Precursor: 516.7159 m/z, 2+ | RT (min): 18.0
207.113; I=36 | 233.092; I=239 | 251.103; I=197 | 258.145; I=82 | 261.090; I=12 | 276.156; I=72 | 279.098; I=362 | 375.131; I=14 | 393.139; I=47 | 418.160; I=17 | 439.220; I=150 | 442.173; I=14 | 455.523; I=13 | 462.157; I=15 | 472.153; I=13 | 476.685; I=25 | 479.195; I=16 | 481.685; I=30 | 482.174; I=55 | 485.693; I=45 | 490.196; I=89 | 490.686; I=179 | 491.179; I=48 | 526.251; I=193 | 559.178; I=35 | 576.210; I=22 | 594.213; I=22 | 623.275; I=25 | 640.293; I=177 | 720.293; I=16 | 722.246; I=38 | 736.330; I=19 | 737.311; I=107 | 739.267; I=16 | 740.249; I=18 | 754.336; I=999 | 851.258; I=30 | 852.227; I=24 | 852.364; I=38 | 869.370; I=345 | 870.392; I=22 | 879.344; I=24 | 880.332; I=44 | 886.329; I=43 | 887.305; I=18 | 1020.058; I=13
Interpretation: YDNNSYEK - 0.99
Modifications: none | Elemental formula: C44H61N11O18 | Monoisotopic mass: 1031.4196 Da | Error: -2.3 ppm | Share of listed intensity explained: 72% | Cleavages seen: 7 of 7 | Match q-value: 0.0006 | Protein's organism: Plasmodium falciparum | Observed mass: 1031.417 Da | Peptide ends: one end was not made by the enzyme | Order not fixed by the main ion series: none
What each peak is: y2 +EK 276.156 | y3 +Y 439.220 | y4 +S 526.251 | y5 +N 640.293 | y6 +N 754.336 | y7 +D 869.370 | b2 +YD 279.098 | b3 +N 393.139 | b5 +NS 594.213 | b7 +YE 886.329 | y2-H2O 258.145 | y5-NH3 623.275 | y6-H2O 736.330 | y6-NH3 737.311 | b2-H2O 261.090 | b3-H2O 375.131 | b5-H2O 576.210 | b6-H2O 739.267 | b6-NH3 740.249 | a2 251.103

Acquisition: The sample originates from Plasmodium falciparum 3D7. Digested with trypsin. The mass spectrometer used was Orbitrap Fusion Lumos, with CID as the fragmentation method.